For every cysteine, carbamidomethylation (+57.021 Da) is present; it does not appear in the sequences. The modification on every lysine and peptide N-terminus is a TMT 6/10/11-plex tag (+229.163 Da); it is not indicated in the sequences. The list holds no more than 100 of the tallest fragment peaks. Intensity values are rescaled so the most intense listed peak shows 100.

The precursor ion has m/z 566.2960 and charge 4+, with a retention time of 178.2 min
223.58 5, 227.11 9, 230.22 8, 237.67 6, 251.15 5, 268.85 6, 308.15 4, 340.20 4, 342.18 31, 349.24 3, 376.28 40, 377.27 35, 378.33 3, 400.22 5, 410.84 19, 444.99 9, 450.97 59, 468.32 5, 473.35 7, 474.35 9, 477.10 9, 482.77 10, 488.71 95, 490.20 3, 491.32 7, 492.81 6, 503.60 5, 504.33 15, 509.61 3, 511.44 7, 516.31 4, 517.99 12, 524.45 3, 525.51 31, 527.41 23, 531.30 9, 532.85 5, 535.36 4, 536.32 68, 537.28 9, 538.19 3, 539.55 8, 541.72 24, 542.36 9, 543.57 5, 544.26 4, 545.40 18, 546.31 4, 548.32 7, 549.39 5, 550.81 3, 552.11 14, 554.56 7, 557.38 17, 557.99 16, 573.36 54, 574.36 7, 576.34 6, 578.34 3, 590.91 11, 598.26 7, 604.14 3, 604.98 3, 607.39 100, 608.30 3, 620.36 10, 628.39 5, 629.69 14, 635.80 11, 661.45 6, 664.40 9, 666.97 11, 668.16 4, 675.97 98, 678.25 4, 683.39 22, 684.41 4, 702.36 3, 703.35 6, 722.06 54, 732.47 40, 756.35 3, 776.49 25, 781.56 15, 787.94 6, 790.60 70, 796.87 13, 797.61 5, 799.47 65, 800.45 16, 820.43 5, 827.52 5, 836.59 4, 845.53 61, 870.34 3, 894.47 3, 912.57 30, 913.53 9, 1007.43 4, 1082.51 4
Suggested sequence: FPVPELHMFDHFCK
Estimated confidence: firm
Lower-ranked matches: none in contention
PTMs: only the fixed ones; Intensity explained: 72%; Bonds covered: 12 of 13; Protein: Zinc finger protein 592 (ZNF592, Q92610); Position in protein: 189-202; Protein's organism: Homo sapiens; Neutral mass: 2261.155 Da
Peak identities: 376.28 -> y1+, 536.32 -> y2+, 683.39 -> y3+, 342.18 -> y3++, 820.43 -> y4+, 410.84 -> y4++, 1082.51 -> y6+, 541.72 -> y6++, 607.39 -> y7++, 675.97 -> y8++, 450.97 -> y8+++, 732.47 -> y9++, 488.71 -> y9+++, 796.87 -> y10++, 845.53 -> y11++, 474.35 -> b2+, 573.36 -> b3+, 799.47 -> b5+, 912.57 -> b6+, 525.51 -> b7++, 590.91 -> b8++, 664.40 -> b9++, 722.06 -> b10++, 790.60 -> b11++, 527.41 -> b11+++, 666.97 -> y8-H2O++, 349.24 -> a1+, 545.40 -> a3+, 629.69 -> b13+++ or y13+++, 781.56 -> b11-H2O++ or b5-H2O+, 537.28 -> y2+ M+1, 574.36 -> b3+ M+1, 684.41 -> y3+ M+1, 800.45 -> b5+ M+1, 913.53 -> b6+ M+1

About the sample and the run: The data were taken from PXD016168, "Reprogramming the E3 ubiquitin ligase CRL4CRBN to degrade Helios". Sample origin: Homo sapiens. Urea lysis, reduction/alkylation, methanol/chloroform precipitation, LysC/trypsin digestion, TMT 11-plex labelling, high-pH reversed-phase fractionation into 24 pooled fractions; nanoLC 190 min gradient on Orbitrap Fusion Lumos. Conditions of this sample: run type: fraction series; strain: Jurkat; material: cells; health: T-cell acute lymphoblastic leukemia cell line; time: 4 hours; tmt channels: vehicle (DMSO) x3, ALV1 1 µM, ALV2 1 µM; fraction: 3. Digestion protease: trypsin. Instrument: Orbitrap Fusion Lumos, CID. Low-resolution MS/MS; allow 0.5 m/z on fragment masses.